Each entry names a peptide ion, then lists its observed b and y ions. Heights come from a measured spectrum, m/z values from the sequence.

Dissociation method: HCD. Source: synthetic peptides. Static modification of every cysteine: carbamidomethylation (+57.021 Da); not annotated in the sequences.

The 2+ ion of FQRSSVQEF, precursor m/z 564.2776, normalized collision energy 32
  166.086 : 0.72 (y1)
  276.134 : 0.06 (b2)
  295.129 : 0.07 (y2)
  353.188 : 0.03 (b6 2+)
  417.217 : 0.14 (b7 2+)
  423.187 : 0.04 (y3)
  432.235 : 0.10 (b3)
  481.738 : 0.09 (b8 2+)
  606.299 : 0.23 (b5)
  705.368 : 0.79 (b6)
  833.426 : 1.00 (b7)
  852.421 : 0.15 (y7)
  962.469 : 0.41 (b8)
  980.480 : 0.04 (y8)

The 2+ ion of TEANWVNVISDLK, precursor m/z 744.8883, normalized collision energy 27
  147.113 : 0.11 (y1)
  231.098 : 0.71 (b2)
  260.197 : 0.19 (y2)
  302.135 : 0.24 (b3)
  375.224 : 0.08 (y3)
  416.178 : 0.22 (b4)
  462.256 : 0.35 (y4)
  537.303 : 0.02 (y9 2+)
  575.340 : 0.30 (y5)
  602.257 : 0.21 (b5)
  629.843 : 0.05 (y11 2+)
  674.408 : 0.13 (y6)
  701.325 : 0.06 (b6)
  788.451 : 0.81 (y7)
  815.368 : 0.02 (b7)
  887.520 : 1.00 (y8)
  914.437 : 0.09 (b8)
  1027.521 : 0.03 (b9)
  1073.599 : 0.58 (y9)
  1187.642 : 0.40 (y10)
  1258.679 : 0.63 (y11)

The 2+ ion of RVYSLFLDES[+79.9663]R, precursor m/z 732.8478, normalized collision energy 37
  175.119 : 0.35 (y1)
  619.356 : 0.16 (b5)
  766.425 : 0.32 (b6)
  879.509 : 0.19 (b7)
  994.536 : 1.00 (b8)

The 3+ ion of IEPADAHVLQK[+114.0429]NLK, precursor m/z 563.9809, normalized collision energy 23
  243.134 : 0.29 (b2)
  582.846 : 0.02 (y9 2+)
  640.359 : 0.01 (y10 2+)
  675.878 : 0.02 (y11 2+)
  724.404 : 1.00 (y12 2+)
  788.926 : 0.03 (y13 2+)
  857.520 : 0.01 (y6)

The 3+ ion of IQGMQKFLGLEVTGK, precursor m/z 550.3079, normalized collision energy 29
  147.113 : 0.14 (y1)
  204.134 : 0.13 (y2)
  242.150 : 0.31 (b2)
  299.171 : 0.05 (b3)
  305.182 : 0.21 (y3)
  404.250 : 0.11 (y4)
  533.293 : 0.14 (y5)
  546.327 : 0.03 (y10 2+)
  558.270 : 0.02 (b5)
  610.356 : 0.02 (y11 2+)
  646.377 : 0.05 (y6)
  686.365 : 0.06 (b6)
  703.398 : 0.52 (y7)
  704.387 : 1.00 (y13 2+)
  768.416 : 0.42 (y14 2+)
  816.483 : 0.21 (y8)
  833.434 : 0.07 (b7)
  963.551 : 0.18 (y9)
  1003.539 : 0.03 (b9)
  1091.646 : 0.03 (y10)

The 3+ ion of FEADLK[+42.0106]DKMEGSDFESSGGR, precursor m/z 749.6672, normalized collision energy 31
  175.119 : 0.06 (y1)
  232.140 : 0.02 (y2)
  277.118 : 0.66 (b2)
  289.162 : 0.06 (y3)
  348.155 : 0.09 (b3)
  376.194 : 0.13 (y4)
  463.226 : 0.37 (y5)
  576.266 : 0.02 (b5)
  592.269 : 0.30 (y6)
  693.801 : 0.12 (y13 2+)
  739.337 : 0.46 (y7)
  746.372 : 0.02 (b6)
  751.315 : 0.16 (y14 2+)
  754.832 : 0.03 (b13 2+)
  836.368 : 0.34 (y15 2+)
  854.364 : 0.17 (y8)
  861.399 : 0.03 (b7)
  892.910 : 0.43 (y16 2+)
  941.396 : 0.16 (y9)
  950.423 : 0.33 (y17 2+)
  985.942 : 1.00 (y18 2+)
  989.494 : 0.03 (b8)
  998.417 : 0.44 (y10)
  1050.463 : 0.25 (y19 2+)
  1120.534 : 0.03 (b9)
  1127.460 : 0.30 (y11)
  1258.500 : 0.27 (y12)
  1386.595 : 0.08 (y13)
  1501.622 : 0.11 (y14)

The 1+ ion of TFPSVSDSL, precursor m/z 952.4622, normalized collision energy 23
  249.123 : 0.02 (b2)
  433.208 : 0.02 (b4)
  520.261 : 0.04 (y5)
  532.277 : 0.08 (b5)
  619.309 : 0.04 (b6)
  704.346 : 1.00 (y7)
  734.336 : 0.06 (b7)
  821.368 : 0.06 (b8)
  851.415 : 0.02 (y8)

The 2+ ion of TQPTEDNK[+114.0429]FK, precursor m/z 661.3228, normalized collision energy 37
  147.113 : 0.07 (y1)
  230.114 : 0.50 (b2)
  294.181 : 0.10 (y2)
  536.319 : 0.21 (y3)
  546.770 : 0.14 (y8 2+)
  650.362 : 0.29 (y4)
  765.389 : 0.25 (y5)
  894.432 : 0.29 (y6)
  995.479 : 0.48 (y7)
  1092.532 : 1.00 (y8)

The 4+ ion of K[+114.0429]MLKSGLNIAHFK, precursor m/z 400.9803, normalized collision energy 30
  147.113 : 0.25 (y1)
  216.124 : 0.08 (y3 2+)
  251.642 : 0.07 (y4 2+)
  294.181 : 0.55 (y2)
  308.184 : 0.07 (y5 2+)
  329.519 : 0.02 (y9 3+)
  351.702 : 0.10 (b5 2+)
  365.206 : 0.07 (y6 2+)
  374.186 : 0.10 (b2)
  409.912 : 0.03 (y11 3+)
  421.748 : 0.09 (y7 2+)
  431.240 : 0.70 (y3)
  436.755 : 0.05 (b7 2+)
  450.259 : 0.09 (y8 2+)
  453.592 : 0.04 (y12 3+)
  485.603 : 0.02 (b12 3+)
  487.270 : 0.11 (b3)
  493.776 : 0.24 (b8 2+)
  502.277 : 1.00 (y4)
  557.822 : 0.23 (y10 2+)
  614.364 : 0.22 (y11 2+)
  615.361 : 0.41 (y5)
  679.884 : 0.17 (y12 2+)
  702.397 : 0.12 (b5)
  729.404 : 0.34 (y6)
  759.418 : 0.04 (b6)
  842.488 : 0.03 (y7)
  872.502 : 0.06 (b7)
  899.510 : 0.05 (y8)
  986.542 : 0.20 (y9)
  1114.637 : 0.03 (y10)

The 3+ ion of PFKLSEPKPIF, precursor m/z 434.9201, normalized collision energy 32
  166.086 : 1.00 (y1)
  245.128 : 0.22 (b2)
  279.170 : 0.08 (y2)
  301.189 : 0.11 (y5 2+)
  351.695 : 0.05 (b6 2+)
  373.223 : 0.20 (b3)
  376.223 : 0.60 (y3)
  400.221 : 0.04 (b7 2+)
  464.269 : 0.19 (b8 2+)
  486.307 : 0.19 (b4)
  504.318 : 0.12 (y4)
  512.795 : 0.13 (b9 2+)
  529.816 : 0.03 (y9 2+)
  569.337 : 0.05 (b10 2+)
  573.340 : 0.07 (b5)
  601.371 : 0.28 (y5)
  603.350 : 0.03 (y10 2+)
  702.382 : 0.22 (b6)
  799.435 : 0.05 (b7)
  817.445 : 0.06 (y7)
  927.530 : 0.08 (b8)
  930.529 : 0.06 (y8)

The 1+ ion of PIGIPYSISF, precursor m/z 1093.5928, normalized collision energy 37
  166.086 : 0.08 (y1)
  211.144 : 1.00 (b2)
  253.118 : 0.44 (y2)
  268.166 : 0.96 (b3)
  381.250 : 0.60 (b4)
  453.234 : 0.02 (y4)
  478.302 : 0.07 (b5)
  641.366 : 0.09 (b6)
  713.350 : 0.09 (y6)
  728.398 : 0.12 (b7)
  841.482 : 0.02 (b8)
  928.514 : 0.01 (b9)

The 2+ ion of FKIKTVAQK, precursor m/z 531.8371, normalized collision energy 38
  147.113 : 0.53 (y1)
  275.171 : 0.18 (y2)
  276.171 : 0.82 (b2)
  337.713 : 0.04 (y6 2+)
  346.208 : 0.53 (y3)
  389.255 : 0.42 (b3)
  445.277 : 0.23 (y4)
  458.303 : 0.24 (y8 2+)
  517.350 : 0.06 (b4)
  546.325 : 0.64 (y5)
  618.397 : 0.04 (b5)
  674.420 : 0.84 (y6)
  717.466 : 0.07 (b6)
  787.504 : 1.00 (y7)
  788.503 : 0.48 (b7)
  915.599 : 0.08 (y8)
  916.561 : 0.07 (b8)

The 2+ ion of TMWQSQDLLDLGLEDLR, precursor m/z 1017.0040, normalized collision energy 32
  175.119 : 0.20 (y1)
  233.095 : 0.24 (b2)
  288.203 : 1.00 (y2)
  403.230 : 0.21 (y3)
  419.175 : 0.23 (b3)
  532.273 : 0.19 (y4)
  547.233 : 0.13 (b4)
  634.265 : 0.08 (b5)
  645.357 : 0.11 (y5)
  702.378 : 0.75 (y6)
  762.324 : 0.02 (b6)
  815.462 : 0.79 (y7)
  877.351 : 0.08 (b7)
  900.960 : 0.02 (y15 2+)
  930.489 : 0.82 (y8)
  990.435 : 0.05 (b8)
  1043.573 : 0.63 (y9)
  1103.519 : 0.02 (b9)
  1156.657 : 0.43 (y10)
  1218.546 : 0.02 (b10)
  1271.684 : 0.48 (y11)
  1399.743 : 0.29 (y12)
  1486.775 : 0.98 (y13)
  1614.833 : 0.18 (y14)
  1800.913 : 0.05 (y15)

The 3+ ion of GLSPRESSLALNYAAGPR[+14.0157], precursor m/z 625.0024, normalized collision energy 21
  171.113 : 0.05 (b2)
  258.145 : 0.03 (b3)
  286.187 : 0.08 (y2)
  324.677 : 0.09 (y6 2+)
  343.209 : 0.56 (y3)
  381.698 : 0.12 (y7 2+)
  407.706 : 0.01 (b8 2+)
  414.246 : 0.78 (y4)
  438.240 : 0.17 (y8 2+)
  464.248 : 0.11 (b9 2+)
  473.759 : 0.04 (y9 2+)
  485.283 : 1.00 (y5)
  499.767 : 0.55 (b10 2+)
  530.301 : 0.02 (y10 2+)
  556.309 : 0.42 (b11 2+)
  613.330 : 0.61 (b12 2+)
  648.346 : 0.55 (y6)
  694.862 : 0.69 (b13 2+)
  730.381 : 0.34 (b14 2+)
  762.389 : 0.70 (y7)
  765.899 : 0.20 (b15 2+)
  794.410 : 0.04 (b16 2+)
  808.431 : 0.06 (y15 2+)
  814.405 : 0.06 (b8)
  851.947 : 0.11 (y16 2+)
  875.473 : 0.15 (y8)
  927.489 : 0.16 (b9)
  946.510 : 0.05 (y9)
  998.527 : 0.55 (b10)
  1111.611 : 0.19 (b11)
  1225.654 : 0.10 (b12)